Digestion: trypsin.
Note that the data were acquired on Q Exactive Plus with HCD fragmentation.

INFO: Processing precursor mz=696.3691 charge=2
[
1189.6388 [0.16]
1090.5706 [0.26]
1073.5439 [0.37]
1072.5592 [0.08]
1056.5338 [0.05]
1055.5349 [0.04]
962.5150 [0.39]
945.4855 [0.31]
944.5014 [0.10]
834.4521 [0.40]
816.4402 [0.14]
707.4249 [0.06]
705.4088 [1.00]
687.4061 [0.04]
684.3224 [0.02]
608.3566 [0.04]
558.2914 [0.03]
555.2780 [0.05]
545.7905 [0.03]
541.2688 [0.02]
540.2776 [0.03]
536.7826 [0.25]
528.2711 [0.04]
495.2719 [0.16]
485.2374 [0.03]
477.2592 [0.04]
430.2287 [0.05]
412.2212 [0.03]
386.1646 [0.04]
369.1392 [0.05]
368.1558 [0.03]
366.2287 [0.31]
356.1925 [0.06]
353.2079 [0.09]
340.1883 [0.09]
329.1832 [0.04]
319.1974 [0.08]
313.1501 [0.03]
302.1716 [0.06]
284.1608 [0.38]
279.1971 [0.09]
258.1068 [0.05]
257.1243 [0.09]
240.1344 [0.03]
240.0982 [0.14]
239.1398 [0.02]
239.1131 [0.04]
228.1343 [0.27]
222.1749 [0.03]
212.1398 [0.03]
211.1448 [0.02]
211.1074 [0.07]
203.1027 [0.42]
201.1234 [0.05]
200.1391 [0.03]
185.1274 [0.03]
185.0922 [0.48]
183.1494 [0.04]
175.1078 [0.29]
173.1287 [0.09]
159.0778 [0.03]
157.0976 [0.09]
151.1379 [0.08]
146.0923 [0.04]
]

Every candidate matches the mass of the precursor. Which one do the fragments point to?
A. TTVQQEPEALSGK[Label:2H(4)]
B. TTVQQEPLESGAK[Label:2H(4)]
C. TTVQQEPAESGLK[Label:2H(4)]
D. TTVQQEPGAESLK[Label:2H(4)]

B, TTVQQEPLESGAK[Label:2H(4)]. b and y ions with a match: 13 for A, 17 for B, 13 for C and 13 for D.

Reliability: very high, 99%
Assigned peaks: 151.1379 y1 | 222.1749 y2 | 279.1971 y3 | 366.2287 y4 | 495.2719 y5 | 608.3566 y6 | 705.4088 y7 | 353.2079 y7 2+ | 834.4521 y8 | 962.5150 y9 | 1090.5706 y10 | 545.7905 y10 2+ | 1189.6388 y11 | 203.1027 b2 | 302.1716 b3 | 430.2287 b4 | 558.2914 b5 | 477.2592 y5-H2O | 816.4402 y8-H2O | 944.5014 y9-H2O | 945.4855 y9-NH3 | 1072.5592 y10-H2O | 1073.5439 y10-NH3 | 536.7826 y10-H2O 2+ | 185.0922 b2-H2O | 284.1608 b3-H2O | 412.2212 b4-H2O | 540.2776 b5-H2O | 175.1078 a2 | 173.1287 TV-CO internal | 183.1494 PL-CO internal | 200.1391 VQ-CO internal | 201.1234 TV internal | 211.1448 PL internal | 228.1343 VQ internal | 240.0982 QE-H2O internal | 257.1243 QQ internal | 258.1068 QE internal | 329.1832 TVQ internal | 340.1883 EPL internal | 356.1925 VQQ internal | 368.1558 QQE-H2O internal | 386.1646 QQE internal | 485.2374 VQQE internal | 555.2780 PLESGA internal